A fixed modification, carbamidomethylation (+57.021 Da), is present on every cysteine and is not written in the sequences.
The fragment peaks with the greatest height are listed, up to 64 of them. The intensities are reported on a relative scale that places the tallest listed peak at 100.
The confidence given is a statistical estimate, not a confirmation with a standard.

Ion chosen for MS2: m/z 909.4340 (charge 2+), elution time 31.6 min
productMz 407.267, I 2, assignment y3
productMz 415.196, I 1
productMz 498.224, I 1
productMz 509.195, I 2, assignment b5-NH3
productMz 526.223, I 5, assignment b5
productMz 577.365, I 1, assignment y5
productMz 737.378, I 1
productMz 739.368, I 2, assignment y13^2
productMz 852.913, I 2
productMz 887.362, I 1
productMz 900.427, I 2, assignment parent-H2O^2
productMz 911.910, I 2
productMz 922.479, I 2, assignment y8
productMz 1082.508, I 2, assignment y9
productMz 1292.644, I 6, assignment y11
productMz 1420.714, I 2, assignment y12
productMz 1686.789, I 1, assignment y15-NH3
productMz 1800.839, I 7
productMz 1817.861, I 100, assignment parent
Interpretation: NPEGQPLCNACGLFLK [good, 90%]
Formula: C78H124N22O24S2
Precursor mass error: -3.6 ppm
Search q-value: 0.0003
Protein match: GATA-type domain-containing protein (PDIGIT_LOCUS1545, A0A9W4U533)
Location: 878-893
Residues the ladder does not order: N1-E3, P6-L7, N9-C11, G12-L13, F14-K16

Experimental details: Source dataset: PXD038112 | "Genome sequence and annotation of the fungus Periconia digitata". Taxon: Periconia digitata. Conditions of this sample: strain: Y3 (CNCM I-4278); material: mycelium. Proteins were digested with trypsin. Instrument | timsTOF Pro.